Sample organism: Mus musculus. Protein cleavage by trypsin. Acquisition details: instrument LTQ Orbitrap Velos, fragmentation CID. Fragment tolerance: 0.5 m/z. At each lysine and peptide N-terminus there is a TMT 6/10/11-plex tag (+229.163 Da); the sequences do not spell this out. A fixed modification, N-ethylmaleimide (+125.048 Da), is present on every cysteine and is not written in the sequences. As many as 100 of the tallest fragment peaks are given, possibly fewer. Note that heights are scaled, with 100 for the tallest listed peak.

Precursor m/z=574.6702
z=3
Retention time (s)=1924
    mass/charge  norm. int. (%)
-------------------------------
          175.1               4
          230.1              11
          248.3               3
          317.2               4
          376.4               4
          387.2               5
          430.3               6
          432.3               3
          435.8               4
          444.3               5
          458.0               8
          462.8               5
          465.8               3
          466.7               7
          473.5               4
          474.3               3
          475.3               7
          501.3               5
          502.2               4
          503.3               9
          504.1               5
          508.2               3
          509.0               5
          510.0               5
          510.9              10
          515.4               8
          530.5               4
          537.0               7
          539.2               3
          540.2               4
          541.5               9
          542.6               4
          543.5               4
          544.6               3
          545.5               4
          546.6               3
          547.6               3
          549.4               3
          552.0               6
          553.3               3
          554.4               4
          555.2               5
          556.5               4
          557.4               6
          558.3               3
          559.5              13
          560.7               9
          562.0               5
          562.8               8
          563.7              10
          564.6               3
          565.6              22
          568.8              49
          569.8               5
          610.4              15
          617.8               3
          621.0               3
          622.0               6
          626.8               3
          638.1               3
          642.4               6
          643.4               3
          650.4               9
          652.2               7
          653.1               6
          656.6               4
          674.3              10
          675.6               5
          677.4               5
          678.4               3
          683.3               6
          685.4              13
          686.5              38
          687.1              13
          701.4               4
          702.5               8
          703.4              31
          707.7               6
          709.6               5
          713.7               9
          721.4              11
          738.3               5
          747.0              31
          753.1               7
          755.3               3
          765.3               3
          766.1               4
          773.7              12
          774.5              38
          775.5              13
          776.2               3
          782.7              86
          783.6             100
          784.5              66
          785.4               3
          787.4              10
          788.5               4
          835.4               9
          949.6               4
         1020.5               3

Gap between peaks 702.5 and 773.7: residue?
They sit 71.2 apart, and that matches alanine (A) (residue mass 71.0).

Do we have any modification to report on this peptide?
No, nothing to report.

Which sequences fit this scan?
SWFANNAGLKR - 99%

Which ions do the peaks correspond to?
- y1, 175.1
- b1, 317.2
- b2, 503.3
- b7^2, 510.9
- precursor-H2O^3, 568.8
- y9^2, 610.4
- b3, 650.4
- y4-NH3, 685.4
- y4, 702.5
- y10^2, 703.4
- b4, 721.4
- y5, 773.7
- b10^2, 774.5
- b5, 835.4
- b6, 949.6
- b7, 1020.5